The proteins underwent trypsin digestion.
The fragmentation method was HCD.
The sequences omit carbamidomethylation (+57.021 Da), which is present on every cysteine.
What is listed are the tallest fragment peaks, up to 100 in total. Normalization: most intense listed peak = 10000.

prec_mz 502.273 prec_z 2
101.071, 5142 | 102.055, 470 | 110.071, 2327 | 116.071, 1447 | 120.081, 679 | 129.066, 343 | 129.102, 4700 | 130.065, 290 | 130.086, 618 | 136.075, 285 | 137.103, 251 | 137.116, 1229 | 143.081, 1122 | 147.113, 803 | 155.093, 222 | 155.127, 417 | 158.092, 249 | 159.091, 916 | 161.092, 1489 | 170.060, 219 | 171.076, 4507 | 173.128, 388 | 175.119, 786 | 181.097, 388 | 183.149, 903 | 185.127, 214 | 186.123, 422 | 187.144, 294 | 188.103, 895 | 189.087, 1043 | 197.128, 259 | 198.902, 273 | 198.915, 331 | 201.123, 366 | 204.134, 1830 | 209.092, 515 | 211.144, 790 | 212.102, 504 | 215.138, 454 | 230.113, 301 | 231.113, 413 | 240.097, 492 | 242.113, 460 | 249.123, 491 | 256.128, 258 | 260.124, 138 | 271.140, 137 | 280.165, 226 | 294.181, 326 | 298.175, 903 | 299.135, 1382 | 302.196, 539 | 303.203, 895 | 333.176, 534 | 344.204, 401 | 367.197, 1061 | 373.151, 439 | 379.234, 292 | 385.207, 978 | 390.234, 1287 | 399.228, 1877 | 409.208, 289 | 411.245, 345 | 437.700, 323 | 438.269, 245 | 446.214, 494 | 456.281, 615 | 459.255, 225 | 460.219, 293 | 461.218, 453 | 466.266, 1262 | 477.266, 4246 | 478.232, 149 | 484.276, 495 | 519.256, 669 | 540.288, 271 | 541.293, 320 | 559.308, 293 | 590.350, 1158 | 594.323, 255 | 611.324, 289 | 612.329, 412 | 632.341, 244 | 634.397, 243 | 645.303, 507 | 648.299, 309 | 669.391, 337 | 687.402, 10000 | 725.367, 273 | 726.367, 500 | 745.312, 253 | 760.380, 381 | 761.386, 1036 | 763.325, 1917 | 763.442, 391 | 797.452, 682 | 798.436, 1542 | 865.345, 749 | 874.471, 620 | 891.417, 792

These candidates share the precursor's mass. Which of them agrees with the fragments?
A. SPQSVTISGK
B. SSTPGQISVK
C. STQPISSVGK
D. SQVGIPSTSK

Option C: STQPISSVGK.

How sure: 99%
Peak assignments:
ion	m/z
y7	687.402
Q immonium	101.071
y1-H2O	129.102
b2-H2O	171.076
y5	477.266
y8-H2O^2	399.228
y2	204.134
y8-NH3	798.436
a2	161.092
b3-H2O	299.135
y4	390.234
y6	590.350
b2	189.087
int. PISS	385.207
int. PIS	298.175
y3	303.203
y1	147.113
y8-H2O	797.452
y1-NH3	130.086
int. PISSV	484.276
y2-H2O	186.123
y7^2	344.204
y7-H2O	669.391
int. PIS-H2O	280.165
y5-H2O	459.255